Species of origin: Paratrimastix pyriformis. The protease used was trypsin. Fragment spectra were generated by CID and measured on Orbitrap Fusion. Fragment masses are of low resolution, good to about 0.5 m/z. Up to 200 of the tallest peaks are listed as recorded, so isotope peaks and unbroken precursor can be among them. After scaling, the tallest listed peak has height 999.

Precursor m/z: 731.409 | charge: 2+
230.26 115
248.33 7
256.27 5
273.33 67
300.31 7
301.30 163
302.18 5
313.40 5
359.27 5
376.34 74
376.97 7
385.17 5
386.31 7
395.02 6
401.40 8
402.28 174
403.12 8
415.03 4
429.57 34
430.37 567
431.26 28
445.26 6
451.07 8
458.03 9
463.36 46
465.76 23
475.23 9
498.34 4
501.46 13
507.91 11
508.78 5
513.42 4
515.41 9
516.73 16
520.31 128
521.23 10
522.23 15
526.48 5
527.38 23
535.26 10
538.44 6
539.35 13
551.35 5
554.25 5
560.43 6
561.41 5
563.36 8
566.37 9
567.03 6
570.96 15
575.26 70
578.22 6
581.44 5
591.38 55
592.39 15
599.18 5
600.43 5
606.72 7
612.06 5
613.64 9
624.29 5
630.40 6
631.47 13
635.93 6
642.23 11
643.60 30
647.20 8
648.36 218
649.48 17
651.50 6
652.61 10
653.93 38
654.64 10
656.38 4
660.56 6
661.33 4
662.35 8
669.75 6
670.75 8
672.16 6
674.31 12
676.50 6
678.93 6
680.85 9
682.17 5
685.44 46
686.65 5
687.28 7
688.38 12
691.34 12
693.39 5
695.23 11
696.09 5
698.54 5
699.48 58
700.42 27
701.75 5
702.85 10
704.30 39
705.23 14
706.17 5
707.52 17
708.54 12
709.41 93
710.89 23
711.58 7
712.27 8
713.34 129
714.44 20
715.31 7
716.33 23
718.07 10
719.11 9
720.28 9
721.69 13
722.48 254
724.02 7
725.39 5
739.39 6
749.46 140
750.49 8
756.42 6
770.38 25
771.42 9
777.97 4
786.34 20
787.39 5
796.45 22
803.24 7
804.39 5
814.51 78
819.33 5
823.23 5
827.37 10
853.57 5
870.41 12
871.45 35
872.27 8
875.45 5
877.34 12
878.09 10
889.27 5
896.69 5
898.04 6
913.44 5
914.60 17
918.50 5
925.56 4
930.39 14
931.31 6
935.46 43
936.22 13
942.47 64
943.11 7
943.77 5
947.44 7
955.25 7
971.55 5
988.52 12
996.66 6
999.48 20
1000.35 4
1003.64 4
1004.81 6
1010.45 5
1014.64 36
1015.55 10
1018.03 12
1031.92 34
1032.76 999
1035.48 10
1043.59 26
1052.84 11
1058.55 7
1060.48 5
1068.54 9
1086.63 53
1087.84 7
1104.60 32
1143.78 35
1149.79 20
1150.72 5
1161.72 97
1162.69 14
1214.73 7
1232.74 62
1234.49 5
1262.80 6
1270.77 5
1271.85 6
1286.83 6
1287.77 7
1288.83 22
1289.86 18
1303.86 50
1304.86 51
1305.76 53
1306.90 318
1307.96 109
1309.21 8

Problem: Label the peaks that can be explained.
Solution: 376.34 = y1 +K[TMT6plex], 463.36 = y2 +S, 520.31 = y3 +G, 591.38 = y4 +A, 648.36 = y5 +G, 749.46 = y6 +T, 935.46 = y7 +W, 1032.76 = y8 +P, 1161.72 = y9 +E, 301.30 = b1 +[TMT6plex]-A, 430.37 = b2 +E, 527.38 = b3 +P, 713.34 = b4 +W, 814.51 = b5 +T, 871.45 = b6 +G, 942.47 = b7 +A, 999.48 = b8 +G, 1086.63 = b9 +S, 1014.64 = y8-H2O, 1143.78 = y9-H2O, 796.45 = b5-H2O, 273.33 = a1, 402.28 = a2, 685.44 = a4, 722.48 = parent-H2O 2+, 431.26 = b2 isotope, 521.23 = y3 isotope, 592.39 = y4 isotope, 649.48 = y5 isotope, 714.44 = b4 isotope, 750.49 = y6 isotope, 872.27 = b6 isotope, 1000.35 = b8 isotope, 1015.55 = y8-H2O isotope, 1162.69 = y9 isotope

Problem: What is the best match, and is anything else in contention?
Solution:
1. [TMT6plex]-AEPWTGAGSK[TMT6plex] - very strong

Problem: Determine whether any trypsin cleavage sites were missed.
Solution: Count: 0.

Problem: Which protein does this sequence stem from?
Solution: Linear gramicidin synthase subunit C (PAPYR_2616, A0ABQ8UQN4), residues 8164 to 8173.

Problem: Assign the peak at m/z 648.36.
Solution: m/z 648.36 is labelled y5, which refers to the last 5 residues (GAGSK), charge 1+.